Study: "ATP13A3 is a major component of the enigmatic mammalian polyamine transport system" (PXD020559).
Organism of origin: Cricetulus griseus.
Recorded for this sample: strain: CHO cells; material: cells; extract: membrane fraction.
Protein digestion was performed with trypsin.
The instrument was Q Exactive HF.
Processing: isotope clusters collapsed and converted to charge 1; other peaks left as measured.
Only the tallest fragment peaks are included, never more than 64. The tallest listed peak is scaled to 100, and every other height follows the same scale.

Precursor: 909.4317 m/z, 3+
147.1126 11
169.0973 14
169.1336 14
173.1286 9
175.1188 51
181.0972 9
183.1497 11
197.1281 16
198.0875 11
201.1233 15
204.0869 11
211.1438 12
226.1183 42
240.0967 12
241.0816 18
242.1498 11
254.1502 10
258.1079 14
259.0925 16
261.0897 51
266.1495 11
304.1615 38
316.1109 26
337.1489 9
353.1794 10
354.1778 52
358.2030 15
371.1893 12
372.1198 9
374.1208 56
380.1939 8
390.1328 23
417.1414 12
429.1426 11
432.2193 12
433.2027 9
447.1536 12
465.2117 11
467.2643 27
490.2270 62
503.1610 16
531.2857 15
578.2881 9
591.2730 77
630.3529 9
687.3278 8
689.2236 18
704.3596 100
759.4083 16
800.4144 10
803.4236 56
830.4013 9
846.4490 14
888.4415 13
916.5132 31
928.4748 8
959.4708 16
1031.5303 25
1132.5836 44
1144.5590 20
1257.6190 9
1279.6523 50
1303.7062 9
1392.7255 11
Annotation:
y1 +R 175.1188
y2 +E 304.1615
y3 +E 433.2027
y4 +G 490.2270
y5 +T 591.2730
y6 +L 704.3596
y7 +V 803.4236
y8 +L 916.5132
y9 +D 1031.5303
y10 +T 1132.5836
y11 +F 1279.6523
y12 +L 1392.7255
y6-NH3 687.3278
y16-H2O++ 928.4748
b3-NH3 374.1208
b4-NH3 503.1610
b6-NH3 689.2236
int QP 226.1183
int EE-H2O 241.0816
int QL 242.1498
int EE 259.0925
int ME 261.0897
int EEG 316.1109
int QPQ 354.1778
int MEE-H2O 372.1198
int MEE 390.1328
int MEEG 447.1536
int PQQL 467.2643
Sequence: QMMEEGFQPQQLFTDLVLTGEER
Reliability: 99%
Modified residues: none | Elemental formula: C118H184N30O40S2 | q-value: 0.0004 | Observed mass: 2725.273 Da | Stretches of unproven order: Q1-Q11